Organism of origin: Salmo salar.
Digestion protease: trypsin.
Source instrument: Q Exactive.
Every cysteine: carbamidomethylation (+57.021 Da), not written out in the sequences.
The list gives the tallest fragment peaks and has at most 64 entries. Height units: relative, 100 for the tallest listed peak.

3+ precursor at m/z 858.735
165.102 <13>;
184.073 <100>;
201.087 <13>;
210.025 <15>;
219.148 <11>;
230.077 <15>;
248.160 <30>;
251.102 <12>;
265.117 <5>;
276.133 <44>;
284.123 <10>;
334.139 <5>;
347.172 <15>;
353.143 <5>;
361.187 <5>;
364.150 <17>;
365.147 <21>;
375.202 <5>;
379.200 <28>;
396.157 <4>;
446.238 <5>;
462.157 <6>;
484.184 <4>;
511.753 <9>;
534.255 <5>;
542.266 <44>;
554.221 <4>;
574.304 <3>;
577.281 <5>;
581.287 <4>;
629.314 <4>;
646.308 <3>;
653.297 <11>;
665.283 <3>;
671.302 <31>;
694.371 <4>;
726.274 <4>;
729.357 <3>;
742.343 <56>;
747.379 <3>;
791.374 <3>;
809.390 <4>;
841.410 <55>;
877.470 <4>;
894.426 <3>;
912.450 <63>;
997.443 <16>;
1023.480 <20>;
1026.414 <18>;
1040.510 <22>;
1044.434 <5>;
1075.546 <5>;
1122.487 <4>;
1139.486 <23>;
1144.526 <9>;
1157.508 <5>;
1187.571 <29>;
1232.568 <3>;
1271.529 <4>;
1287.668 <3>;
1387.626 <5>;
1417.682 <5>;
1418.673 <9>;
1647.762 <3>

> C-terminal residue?
Lysine (K)

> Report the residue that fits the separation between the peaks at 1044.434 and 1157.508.
Taking the difference yields 113.074, in agreement with leucine or isoleucine (L/I), residue mass 113.084.

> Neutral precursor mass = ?
2573.183 Da, found by subtracting 1.00728 from the m/z and multiplying the difference by 3.

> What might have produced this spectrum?
GGDYSYTQATIMVFQAVAEYMTK [high]

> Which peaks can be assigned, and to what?
| m/z | ion |
|---|---|
| 201.09 | int(AE) |
| 230.08 | b3 |
| 248.16 | y2 |
| 251.10 | int(YS) |
| 265.12 | int(YT) |
| 276.13 | int(FQ) |
| 347.17 | int(FQA) |
| 361.19 | y3-H2O |
| 364.15 | int(AEY) |
| 375.20 | int(VFQ) |
| 379.20 | y3 |
| 396.16 | int(YMT) |
| 446.24 | int(VFQA) |
| 462.16 | b5-H2O |
| 511.75 | y9-H2O^2 |
| 542.27 | y4 |
| 653.30 | y5-H2O |
| 671.30 | y5 |
| 726.27 | b7-H2O |
| 742.34 | y6 |
| 841.41 | y7 |
| 912.45 | y8 |
| 1023.48 | y9-NH3 |
| 1026.41 | b10-H2O |
| 1040.51 | y9 |
| 1044.43 | b10 |
| 1139.49 | b11-H2O |
| 1157.51 | b11 |
| 1187.57 | y10 |
| 1271.53 | b12-NH3 |
| 1387.63 | b13 |
| 1417.68 | y12 |

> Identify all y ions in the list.
y2, y3, y4, y5, y6, y7, y8, y9, y10 and y12.